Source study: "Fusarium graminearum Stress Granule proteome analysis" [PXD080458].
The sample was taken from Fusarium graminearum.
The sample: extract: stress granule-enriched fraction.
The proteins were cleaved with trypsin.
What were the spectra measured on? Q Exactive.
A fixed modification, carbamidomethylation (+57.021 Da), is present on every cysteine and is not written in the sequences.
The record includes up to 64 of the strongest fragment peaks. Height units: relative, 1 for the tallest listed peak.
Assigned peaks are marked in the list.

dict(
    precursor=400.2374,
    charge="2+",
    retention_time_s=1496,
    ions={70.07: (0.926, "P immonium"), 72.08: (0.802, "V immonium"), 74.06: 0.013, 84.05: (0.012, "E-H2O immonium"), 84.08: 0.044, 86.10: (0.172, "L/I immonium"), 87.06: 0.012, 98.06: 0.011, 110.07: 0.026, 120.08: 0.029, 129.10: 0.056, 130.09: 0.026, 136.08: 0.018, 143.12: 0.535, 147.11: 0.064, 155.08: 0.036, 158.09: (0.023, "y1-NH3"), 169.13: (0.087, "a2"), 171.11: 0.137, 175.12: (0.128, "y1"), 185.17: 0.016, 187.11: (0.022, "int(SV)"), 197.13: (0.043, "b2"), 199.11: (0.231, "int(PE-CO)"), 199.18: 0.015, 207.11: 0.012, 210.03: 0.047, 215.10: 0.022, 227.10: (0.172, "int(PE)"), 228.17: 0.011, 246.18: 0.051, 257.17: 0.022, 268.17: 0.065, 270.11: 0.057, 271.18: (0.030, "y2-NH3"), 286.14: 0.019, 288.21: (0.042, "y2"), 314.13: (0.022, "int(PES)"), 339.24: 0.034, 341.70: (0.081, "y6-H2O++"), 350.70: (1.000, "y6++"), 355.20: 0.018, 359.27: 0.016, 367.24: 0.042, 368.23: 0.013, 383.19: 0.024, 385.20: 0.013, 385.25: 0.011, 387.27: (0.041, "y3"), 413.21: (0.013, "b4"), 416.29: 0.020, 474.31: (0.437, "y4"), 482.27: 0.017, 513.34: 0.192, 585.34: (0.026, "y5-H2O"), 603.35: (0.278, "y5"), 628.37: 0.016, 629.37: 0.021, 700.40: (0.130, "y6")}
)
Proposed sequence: VPESVLR
Est. probability: 0.99
Could also be: none
Theoretical neutral mass: 798.4600 Da
Bonds covered: 6 of 6
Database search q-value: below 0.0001
Source protein: Chromosome 1, complete genome (FG01215.1, I1RCB2)
Protein positions: 69-75
Taxon: Gibberella zeae